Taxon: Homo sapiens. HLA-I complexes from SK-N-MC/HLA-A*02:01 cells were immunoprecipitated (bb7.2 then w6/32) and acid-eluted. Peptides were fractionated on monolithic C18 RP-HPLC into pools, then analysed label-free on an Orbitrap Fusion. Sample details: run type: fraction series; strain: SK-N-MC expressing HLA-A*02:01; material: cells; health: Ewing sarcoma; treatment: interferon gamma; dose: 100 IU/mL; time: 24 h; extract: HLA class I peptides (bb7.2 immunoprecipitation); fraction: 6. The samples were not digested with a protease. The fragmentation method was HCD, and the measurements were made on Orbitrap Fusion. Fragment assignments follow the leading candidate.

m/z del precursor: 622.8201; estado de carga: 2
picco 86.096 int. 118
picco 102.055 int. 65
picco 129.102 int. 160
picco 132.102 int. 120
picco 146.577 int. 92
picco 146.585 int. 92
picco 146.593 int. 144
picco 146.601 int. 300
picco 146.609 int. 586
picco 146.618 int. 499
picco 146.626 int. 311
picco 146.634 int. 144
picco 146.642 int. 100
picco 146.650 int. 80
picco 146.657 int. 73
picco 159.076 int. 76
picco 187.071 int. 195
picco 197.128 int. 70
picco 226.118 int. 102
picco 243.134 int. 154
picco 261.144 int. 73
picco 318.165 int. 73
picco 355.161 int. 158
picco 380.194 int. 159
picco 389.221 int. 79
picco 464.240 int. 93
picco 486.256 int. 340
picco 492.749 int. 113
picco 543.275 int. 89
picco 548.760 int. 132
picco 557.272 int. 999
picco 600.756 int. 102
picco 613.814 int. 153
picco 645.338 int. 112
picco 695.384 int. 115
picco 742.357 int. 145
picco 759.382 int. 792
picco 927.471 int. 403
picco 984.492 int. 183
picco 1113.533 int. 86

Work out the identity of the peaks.
mz,ion
132.102,y1
261.144,y2
318.165,y3
486.256,y5
389.221,b3
645.338,b5
759.382,b6
380.194,b6^2
927.471,b8
464.240,b8^2
984.492,b9
492.749,b9^2
1113.533,b10
557.272,b10^2
243.134,y2-H2O
695.384,b6-CH4SO
742.357,b6-NH3
548.760,b10-NH3^2
613.814,prec-H2O^2
159.076,int(GE-CO)
187.071,int(GE)
226.118,int(PAG)
355.161,int(PAGE)
86.096,imm L/I
102.055,imm E

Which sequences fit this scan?
KLM[Oxidation]QQNPAGEL
Certainty: secure, 99%

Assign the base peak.
At m/z 557.272 the ion is b10^2, which denotes the first 10 residues (KLMQQNPAGE), charge 2+.

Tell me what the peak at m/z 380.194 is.
The signal at m/z 380.194 corresponds to b6^2, namely the first 6 residues (KLMQQN), charge 2+.

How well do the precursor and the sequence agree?
Theory gives m/z 622.8188; the error is then +2.1 ppm.